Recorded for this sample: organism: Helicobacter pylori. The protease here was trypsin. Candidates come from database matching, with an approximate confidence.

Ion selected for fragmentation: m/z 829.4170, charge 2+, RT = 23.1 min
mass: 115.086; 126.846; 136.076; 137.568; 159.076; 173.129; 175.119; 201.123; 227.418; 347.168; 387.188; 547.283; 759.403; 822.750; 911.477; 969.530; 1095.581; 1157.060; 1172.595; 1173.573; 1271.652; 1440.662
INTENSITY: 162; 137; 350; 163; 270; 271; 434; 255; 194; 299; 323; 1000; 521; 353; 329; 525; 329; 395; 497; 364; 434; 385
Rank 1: VTGEVNFNHLTVGDR
Confidence: firm, 99%
Competing matches: none found
Modified residues: none
Chemical formula: C71H112N22O24
Precursor error: -1.5 ppm
Assigned peaks:
internal TG	159.076
a2	173.129
y1	175.119
b2	201.123
y3	347.168
b4	387.188
y5	547.283
y8	911.477
y10	1172.595
y11	1271.652